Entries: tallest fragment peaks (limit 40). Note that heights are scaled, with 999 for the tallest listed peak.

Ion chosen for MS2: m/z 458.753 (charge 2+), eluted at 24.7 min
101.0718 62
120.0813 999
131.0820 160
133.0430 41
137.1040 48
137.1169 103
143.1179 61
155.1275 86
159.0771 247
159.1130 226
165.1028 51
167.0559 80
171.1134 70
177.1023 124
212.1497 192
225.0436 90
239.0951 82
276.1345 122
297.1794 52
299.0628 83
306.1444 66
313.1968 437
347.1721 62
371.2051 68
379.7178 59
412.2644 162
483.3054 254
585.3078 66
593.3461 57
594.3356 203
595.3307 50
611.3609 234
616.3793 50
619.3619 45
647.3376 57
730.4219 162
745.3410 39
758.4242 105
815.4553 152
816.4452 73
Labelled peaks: [(155.1275, "y1 +K(+8.01)"), (212.1497, "y2 +G"), (313.1968, "y3 +T"), (412.2644, "y4 +V"), (483.3054, "y5 +A"), (611.3609, "y6 +Q"), (758.4242, "y7 +F"), (379.7178, "y7^2+"), (815.4553, "y8 +G"), (159.0771, "b2 +TG"), (306.1444, "b3 +F"), (137.1169, "y1-18"), (593.3461, "y6-18"), (594.3356, "y6-17"), (297.1794, "y6-18^2+"), (371.2051, "y7-17^2+"), (745.3410, "b8-17"), (131.0820, "a2"), (143.1179, "internal AV-28"), (171.1134, "internal AV"), (276.1345, "internal FQ"), (347.1721, "internal FQA"), (101.0718, "imm. Q"), (120.0813, "imm. F")]
Candidates:
1) TGFQAVTGK(+8.01), probability 99%
Mods: a heavy SILAC label on K9 | Matched intensity: 75% | Cleavages seen: 8 of 8 | Protein: Eukaryotic translation initiation factor 2 subunit 2 (EIF2S2, P20042) | Protein positions: 316-324 | Taxon: Homo sapiens | Stretches of unproven order: none

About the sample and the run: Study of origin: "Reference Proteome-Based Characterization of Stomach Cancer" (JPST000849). The sample is from Homo sapiens. Recorded for this sample: strain: MKN-74; material: cells; health: stomach cancer; fraction: fraction 7. Proteins were digested with trypsin. How were the spectra acquired? On Q Exactive, using HCD.